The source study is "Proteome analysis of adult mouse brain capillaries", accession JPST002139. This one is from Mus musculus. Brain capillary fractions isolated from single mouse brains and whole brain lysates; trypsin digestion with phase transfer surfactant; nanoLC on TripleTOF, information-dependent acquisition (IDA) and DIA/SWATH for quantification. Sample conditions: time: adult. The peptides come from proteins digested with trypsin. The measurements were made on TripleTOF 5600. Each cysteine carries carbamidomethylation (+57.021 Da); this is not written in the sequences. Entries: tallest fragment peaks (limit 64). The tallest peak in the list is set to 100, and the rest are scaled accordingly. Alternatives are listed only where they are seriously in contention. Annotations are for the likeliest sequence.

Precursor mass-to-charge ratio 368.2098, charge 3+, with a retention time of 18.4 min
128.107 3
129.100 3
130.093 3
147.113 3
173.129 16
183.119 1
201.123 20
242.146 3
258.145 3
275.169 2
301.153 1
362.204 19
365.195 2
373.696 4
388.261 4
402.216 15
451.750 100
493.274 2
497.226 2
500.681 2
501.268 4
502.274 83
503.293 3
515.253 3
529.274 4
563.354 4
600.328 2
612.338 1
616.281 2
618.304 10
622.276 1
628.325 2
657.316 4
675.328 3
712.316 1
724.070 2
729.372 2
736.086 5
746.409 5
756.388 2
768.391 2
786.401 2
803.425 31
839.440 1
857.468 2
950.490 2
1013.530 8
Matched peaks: y1 147.113 | y2 275.169 | y3 388.261 | y5 618.304 | y6 746.409 | y7 803.425 | y7²⁺ 402.216 | y8²⁺ 451.750 | y9²⁺ 502.274 | b2 201.123 | b6 600.328 | y2-NH3 258.145 | y6-NH3 729.372 | y6-NH3²⁺ 365.195 | y7-NH3 786.401 | y9-H2O²⁺ 493.274 | a2 173.129 | prec-H2O³⁺ 362.204 | internal-GKD 301.153
Peptide matches:
#1 VTVGKDDIQK	very high
Monoisotopic mass: 1101.6030 Da | Backbone bonds with an ion: 9 of 9 | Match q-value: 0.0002 | Source protein: Myosin-11 (Myh11, O08638) | Taxon: Mus musculus | Stretches of unproven order: none